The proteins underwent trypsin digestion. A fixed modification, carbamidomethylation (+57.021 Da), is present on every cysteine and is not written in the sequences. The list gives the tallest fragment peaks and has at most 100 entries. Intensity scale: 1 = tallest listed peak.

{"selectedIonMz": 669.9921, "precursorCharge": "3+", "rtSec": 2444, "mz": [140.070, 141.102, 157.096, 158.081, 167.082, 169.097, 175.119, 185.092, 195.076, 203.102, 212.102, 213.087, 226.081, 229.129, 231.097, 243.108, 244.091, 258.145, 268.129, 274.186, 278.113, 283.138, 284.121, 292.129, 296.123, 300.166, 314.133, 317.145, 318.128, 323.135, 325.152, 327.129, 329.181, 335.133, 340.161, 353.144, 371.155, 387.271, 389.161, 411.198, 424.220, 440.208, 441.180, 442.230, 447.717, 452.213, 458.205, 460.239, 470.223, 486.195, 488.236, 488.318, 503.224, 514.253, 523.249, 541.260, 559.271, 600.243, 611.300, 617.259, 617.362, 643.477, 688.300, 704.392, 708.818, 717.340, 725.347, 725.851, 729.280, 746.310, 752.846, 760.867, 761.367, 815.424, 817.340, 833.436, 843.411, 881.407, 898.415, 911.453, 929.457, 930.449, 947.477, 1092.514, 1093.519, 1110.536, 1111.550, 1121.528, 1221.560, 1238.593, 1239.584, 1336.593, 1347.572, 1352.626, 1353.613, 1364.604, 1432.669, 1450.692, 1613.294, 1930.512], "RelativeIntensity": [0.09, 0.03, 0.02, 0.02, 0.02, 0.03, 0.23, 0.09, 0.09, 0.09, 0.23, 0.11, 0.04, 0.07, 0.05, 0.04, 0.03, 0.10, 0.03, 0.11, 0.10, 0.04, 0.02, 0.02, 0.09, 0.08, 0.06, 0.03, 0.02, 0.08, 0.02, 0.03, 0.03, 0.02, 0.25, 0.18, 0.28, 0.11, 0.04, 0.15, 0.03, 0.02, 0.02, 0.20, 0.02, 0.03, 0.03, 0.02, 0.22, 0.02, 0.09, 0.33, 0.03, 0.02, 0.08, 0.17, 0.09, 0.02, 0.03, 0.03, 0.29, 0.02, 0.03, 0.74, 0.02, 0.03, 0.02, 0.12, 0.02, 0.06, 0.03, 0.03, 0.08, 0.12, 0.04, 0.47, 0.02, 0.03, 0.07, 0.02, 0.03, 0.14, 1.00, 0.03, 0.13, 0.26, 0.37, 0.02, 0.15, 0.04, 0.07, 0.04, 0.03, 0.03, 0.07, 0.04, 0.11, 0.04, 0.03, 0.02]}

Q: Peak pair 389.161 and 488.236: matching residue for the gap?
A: Gap: 99.075 | Match: valine (V) | Residue mass: 99.068

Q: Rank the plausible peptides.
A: ETTGVAPNQYNESETLVR
P(correct): 99%
Other contenders: none

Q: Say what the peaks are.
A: 175.119 -> y1 | 274.186 -> y2 | 387.271 -> y3 | 488.318 -> y4 | 617.362 -> y5 | 704.392 -> y6 | 833.436 -> y7 | 947.477 -> y8 | 1110.536 -> y9 | 1238.593 -> y10 | 1352.626 -> y11 | 725.347 -> y12^2+ | 760.867 -> y13^2+ | 231.097 -> b2 | 389.161 -> b4 | 488.236 -> b5 | 559.271 -> b6 | 898.415 -> b9 | 815.424 -> y7-H2O | 929.457 -> y8-H2O | 930.449 -> y8-NH3 | 1092.514 -> y9-H2O | 1093.519 -> y9-NH3 | 1221.560 -> y10-NH3 | 1432.669 -> y12-NH3 | 213.087 -> b2-H2O | 314.133 -> b3-H2O | 371.155 -> b4-H2O | 470.223 -> b5-H2O | 541.260 -> b6-H2O | 881.407 -> b9-NH3 | 203.102 -> a2 | 460.239 -> a5 | 141.102 -> AP-CO internal | 157.096 -> GV internal | 169.097 -> AP internal | 212.102 -> PN internal | 226.081 -> NE-H2O internal | 243.108 -> NQ internal | 244.091 -> NE internal | 258.145 -> TGV internal | 278.113 -> YN internal | 283.138 -> APN internal | 292.129 -> QY internal | 318.128 -> SET internal | 329.181 -> TGVA internal | 340.161 -> PNQ internal | 411.198 -> APNQ internal | 503.224 -> PNQY internal | 746.310 -> PNQYNE internal